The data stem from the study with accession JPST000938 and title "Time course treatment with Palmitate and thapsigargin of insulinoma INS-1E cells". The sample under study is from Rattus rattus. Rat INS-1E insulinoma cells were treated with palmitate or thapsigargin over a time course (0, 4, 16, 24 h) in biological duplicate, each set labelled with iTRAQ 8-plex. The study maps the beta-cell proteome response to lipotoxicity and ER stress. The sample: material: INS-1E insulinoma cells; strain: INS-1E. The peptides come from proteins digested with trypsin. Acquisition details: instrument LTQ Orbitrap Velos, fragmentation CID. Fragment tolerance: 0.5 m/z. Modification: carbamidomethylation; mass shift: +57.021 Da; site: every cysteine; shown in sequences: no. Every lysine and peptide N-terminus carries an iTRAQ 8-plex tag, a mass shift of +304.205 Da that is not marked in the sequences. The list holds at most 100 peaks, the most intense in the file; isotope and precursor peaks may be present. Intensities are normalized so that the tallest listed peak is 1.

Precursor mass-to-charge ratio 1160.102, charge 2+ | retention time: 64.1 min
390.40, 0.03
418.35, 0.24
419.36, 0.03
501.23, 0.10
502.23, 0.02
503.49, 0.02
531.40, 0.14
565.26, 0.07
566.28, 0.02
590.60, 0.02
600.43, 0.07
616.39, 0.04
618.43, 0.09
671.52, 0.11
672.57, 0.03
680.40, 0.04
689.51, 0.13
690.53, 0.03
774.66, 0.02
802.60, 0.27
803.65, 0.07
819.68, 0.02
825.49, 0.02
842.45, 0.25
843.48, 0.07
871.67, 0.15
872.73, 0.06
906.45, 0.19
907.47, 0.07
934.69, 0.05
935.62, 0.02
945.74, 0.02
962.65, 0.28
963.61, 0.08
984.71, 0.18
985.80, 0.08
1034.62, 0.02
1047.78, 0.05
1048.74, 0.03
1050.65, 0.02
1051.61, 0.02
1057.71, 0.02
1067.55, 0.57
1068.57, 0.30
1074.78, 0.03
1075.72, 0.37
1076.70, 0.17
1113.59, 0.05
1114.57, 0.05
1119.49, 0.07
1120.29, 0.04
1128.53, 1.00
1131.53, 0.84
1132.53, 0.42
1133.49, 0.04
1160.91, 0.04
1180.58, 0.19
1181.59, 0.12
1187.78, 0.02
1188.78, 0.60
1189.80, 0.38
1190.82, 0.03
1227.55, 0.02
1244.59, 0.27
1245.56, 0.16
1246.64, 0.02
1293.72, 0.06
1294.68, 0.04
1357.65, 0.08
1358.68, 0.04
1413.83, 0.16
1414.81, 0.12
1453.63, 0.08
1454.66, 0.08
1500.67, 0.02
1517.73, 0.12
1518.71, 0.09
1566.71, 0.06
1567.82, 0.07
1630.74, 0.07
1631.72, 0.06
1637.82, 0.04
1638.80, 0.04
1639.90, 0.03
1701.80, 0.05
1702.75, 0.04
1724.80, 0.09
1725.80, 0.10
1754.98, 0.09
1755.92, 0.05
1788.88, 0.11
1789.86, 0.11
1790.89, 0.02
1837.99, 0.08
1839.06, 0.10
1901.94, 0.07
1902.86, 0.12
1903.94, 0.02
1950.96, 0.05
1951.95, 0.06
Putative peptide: LLSALCILPQPEDM[+15.9949]NER - confident
Modified residues: oxidation on M14
Elemental formula: C92[13C]7H167N26[15N]O32S2
Matched intensity: 61%
Bond coverage: 11 of 16
Stretches of unproven order: P9-Q10, P11-E12, M14-R17
Matched peaks:
- 565.26: y4
- 680.40: y5
- 906.45: y7
- 1131.53: y9
- 1244.59: y10
- 1357.65: y11
- 1517.73: y12
- 1630.74: y13
- 1701.80: y14
- 1788.88: y15
- 1901.94: y16
- 531.40: b2
- 618.43: b3
- 689.51: b4
- 802.60: b5
- 962.65: b6
- 1075.72: b7
- 1188.78: b8
- 1413.83: b10
- 1754.98: b13
- 1113.59: y9-H2O
- 1114.57: y9-NH3
- 1227.55: y10-NH3
- 1500.67: y12-NH3
- 842.45: y14-H2O++
- 600.43: b3-H2O
- 671.52: b4-H2O
- 1057.71: b7-H2O
- 390.40: a1
- 503.49: a2
- 590.60: a3
- 774.66: a5
- 934.69: a6
- 1047.78: a7
- 418.35: b1 or y3
- 672.57: b4-H2O iso1
- 690.53: b4 iso1
- 803.65: b5 iso1
- 907.47: y7 iso1
- 963.61: b6 iso1
- 1076.70: b7 iso1
- 1132.53: y9 iso1
- 1189.80: b8 iso1
- 1245.56: y10 iso1
- 1358.68: y11 iso1
- 1414.81: b10 iso1
- 1518.71: y12 iso1
- 1631.72: y13 iso1
- 1702.75: y14 iso1
- 1755.92: b13 iso1
- 1789.86: y15 iso1